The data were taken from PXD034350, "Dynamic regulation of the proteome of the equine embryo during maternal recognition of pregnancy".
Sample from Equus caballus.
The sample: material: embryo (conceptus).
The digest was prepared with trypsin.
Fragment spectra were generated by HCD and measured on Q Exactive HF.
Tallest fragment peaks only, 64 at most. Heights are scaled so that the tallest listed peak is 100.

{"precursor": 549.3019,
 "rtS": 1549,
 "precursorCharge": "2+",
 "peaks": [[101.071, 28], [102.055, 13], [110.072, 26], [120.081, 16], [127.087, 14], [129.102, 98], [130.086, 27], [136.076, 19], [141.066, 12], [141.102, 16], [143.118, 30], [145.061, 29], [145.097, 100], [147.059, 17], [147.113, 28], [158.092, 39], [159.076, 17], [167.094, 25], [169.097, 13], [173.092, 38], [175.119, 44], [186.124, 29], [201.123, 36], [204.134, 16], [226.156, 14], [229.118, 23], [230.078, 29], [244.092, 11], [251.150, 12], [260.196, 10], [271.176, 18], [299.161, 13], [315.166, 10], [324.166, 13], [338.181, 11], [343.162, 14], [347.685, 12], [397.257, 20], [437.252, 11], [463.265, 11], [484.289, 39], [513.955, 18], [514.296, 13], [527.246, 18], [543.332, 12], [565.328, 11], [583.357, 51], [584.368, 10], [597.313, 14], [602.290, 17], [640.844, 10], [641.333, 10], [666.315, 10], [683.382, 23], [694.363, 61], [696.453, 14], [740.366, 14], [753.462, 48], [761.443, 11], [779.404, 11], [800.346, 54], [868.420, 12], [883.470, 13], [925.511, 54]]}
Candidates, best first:
* TAD[Carbamidomethyl]GIVSHLK 0.75
Assignments:
| m/z | ion |
|---|---|
| 147.113 | y1 |
| 260.196 | y2 |
| 397.257 | y3 |
| 484.289 | y4 |
| 583.357 | y5 |
| 753.462 | y7 |
| 925.511 | y8 |
| 173.092 | b2 |
| 129.102 | y1-H2O |
| 130.086 | y1-NH3 |
| 145.097 | a2 |
| 324.166 | int(VSH) |
| 338.181 | int(SHL) |
| 343.162 | int(D[Carbamidomethyl]GI) |
| 437.252 | int(IVSH) |
| 110.072 | immonium H |